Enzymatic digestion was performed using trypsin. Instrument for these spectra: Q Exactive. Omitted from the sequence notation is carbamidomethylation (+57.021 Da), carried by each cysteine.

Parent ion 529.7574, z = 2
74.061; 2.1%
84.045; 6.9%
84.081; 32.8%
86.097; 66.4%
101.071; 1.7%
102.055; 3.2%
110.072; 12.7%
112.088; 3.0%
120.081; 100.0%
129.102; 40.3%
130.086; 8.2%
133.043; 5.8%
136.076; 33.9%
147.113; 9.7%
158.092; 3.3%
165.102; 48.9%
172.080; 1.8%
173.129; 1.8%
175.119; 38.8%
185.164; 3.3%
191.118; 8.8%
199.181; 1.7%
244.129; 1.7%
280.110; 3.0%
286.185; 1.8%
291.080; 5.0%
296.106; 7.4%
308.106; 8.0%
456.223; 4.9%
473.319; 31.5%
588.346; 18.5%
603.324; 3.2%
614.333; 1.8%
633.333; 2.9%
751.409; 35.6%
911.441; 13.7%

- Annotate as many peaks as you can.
  84.081: K-NH3 immonium; 86.097: L/I immonium; 112.088: R-NH3 immonium; 120.081: F immonium; 133.043: C(cam) immonium; 136.076: Y immonium; 158.092: y1-NH3; 175.119: y1; 280.110: a2; 286.185: y2-NH3; 308.106: b2; 456.223: y7^2; 473.319: y4; 588.346: y5; 751.409: y6; 911.441: y7

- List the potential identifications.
  FCYDGLKR (firm, 99%)

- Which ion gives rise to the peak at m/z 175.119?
  m/z: 175.119 | Ion: y1 | Description: the last residue (R), charge 1+